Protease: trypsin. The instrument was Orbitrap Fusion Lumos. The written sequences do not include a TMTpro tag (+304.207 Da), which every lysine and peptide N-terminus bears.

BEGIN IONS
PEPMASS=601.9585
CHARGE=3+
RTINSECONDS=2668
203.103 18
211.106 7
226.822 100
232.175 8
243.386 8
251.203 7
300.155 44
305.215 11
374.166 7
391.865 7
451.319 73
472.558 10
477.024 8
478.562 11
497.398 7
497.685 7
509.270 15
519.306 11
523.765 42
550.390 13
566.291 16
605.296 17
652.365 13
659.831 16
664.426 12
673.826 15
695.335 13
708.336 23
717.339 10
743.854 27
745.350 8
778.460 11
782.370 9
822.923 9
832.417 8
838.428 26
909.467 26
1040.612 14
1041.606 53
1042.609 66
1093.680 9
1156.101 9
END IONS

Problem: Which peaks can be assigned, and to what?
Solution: 203.103 -> y2, 300.155 -> y3, 652.365 -> b3, 838.428 -> b5, 909.467 -> b6, 523.765 -> b7^2, 605.296 -> b8^2, 673.826 -> b9^2, 717.339 -> b10^2, 708.336 -> b10-H2O^2, 743.854 -> b11-H2O^2, 305.215 -> cleaved tag

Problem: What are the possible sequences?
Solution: FAEADAHYHSAPPS (prob. 99%)

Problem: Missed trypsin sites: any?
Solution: No site was missed.

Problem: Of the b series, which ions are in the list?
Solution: b3, b5, b6, b7, b8, b9 and b10.